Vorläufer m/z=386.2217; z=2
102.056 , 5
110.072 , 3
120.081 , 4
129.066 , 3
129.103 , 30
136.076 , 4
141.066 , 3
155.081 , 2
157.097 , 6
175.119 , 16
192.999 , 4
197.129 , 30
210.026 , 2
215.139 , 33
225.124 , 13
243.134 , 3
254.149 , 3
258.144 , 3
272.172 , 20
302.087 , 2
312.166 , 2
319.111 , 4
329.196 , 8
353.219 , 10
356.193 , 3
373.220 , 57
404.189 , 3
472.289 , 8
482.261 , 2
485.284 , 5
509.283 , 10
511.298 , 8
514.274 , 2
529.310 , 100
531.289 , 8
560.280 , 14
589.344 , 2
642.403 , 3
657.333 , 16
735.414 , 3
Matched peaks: 102.056 = a1+, 129.103 = internal GV-CO, 157.097 = internal GV, 175.119 = y1+, 215.139 = a2+, 225.124 = b2-H2O+, 243.134 = b2+, 258.144 = internal GVT, 272.172 = y2+, 356.193 = y3-NH3+, 373.220 = y3+, 472.289 = y4+, 482.261 = b5-H2O+, 511.298 = y5-H2O+, 529.310 = y5+
Call: ELGVTPR
Certainty: very strong, 99%
PTMs: none
Mass error: +0.3 ppm
Backbone bonds with an ion: 5 of 6
From protein: Hsp20/alpha crystallin superfamily protein (ACA1_390590, L8GQ10)
Taxon: Acanthamoeba castellanii
Neutral mass: 770.429 Da

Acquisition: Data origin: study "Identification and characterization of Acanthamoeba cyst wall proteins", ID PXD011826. The sample material stems from Acanthamoeba castellanii str. Neff. Recorded for this sample: strain: Neff; material: purified mature cyst walls. Proteolysis was carried out with trypsin.